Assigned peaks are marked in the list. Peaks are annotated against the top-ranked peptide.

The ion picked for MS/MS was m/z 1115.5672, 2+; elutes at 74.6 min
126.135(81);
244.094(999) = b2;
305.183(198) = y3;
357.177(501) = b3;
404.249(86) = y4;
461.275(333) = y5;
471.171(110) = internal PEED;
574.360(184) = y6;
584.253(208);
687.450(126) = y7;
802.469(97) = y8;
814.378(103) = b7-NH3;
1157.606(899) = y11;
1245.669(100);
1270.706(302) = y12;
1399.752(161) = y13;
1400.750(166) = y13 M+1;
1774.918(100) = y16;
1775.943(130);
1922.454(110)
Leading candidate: DQIVNNFELPEEDIIGVSAK 0.99
Modifications: none; Precursor mass error: +1.5 ppm; Backbone bonds with an ion: 12 of 19; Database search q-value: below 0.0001; Taxon: Saccharomyces cerevisiae; Observed mass: 2229.120 Da; Residues the ladder does not order: D1-Q2, N5-F7, P10-E12, S18-K20

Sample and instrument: In terms of species, the sample is from Saccharomyces cerevisiae. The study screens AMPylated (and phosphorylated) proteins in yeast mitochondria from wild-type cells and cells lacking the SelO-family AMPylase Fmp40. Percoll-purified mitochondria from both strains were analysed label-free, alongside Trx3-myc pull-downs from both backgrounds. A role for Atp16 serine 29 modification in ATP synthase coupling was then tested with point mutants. The proteins had been digested by trypsin. MS/MS fragmentation: HCD.